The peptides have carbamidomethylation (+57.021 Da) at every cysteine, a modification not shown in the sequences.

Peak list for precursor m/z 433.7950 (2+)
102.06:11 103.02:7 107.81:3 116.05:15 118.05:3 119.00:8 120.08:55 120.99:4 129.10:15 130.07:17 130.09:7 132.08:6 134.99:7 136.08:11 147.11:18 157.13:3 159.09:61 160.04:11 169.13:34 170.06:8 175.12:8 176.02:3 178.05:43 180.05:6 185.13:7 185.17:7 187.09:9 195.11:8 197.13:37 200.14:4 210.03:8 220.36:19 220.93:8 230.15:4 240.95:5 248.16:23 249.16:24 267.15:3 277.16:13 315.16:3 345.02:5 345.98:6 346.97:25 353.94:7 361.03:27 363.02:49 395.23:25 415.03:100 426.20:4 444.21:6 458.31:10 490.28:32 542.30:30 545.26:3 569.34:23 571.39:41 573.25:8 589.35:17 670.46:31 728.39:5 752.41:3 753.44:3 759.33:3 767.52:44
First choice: VPVLLAVR [98%]
PTMs: none
Formula: C41H75N11O9
Theoretical neutral mass: 865.5749 Da
Precursor mass error: +0.6 ppm
Intensity explained: 19%
Bonds covered: 5 of 7
Annotated peaks: y1 +R 175.12, y4 +LAV 458.31, y5 +L 571.39, y6 +V 670.46, y7 +P 767.52, b2 +VP 197.13, a2 169.13

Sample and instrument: Digestion was done with trypsin. Analysis was carried out on Orbitrap Fusion. Processing: isotope clusters collapsed and converted to charge 1; other peaks left as measured.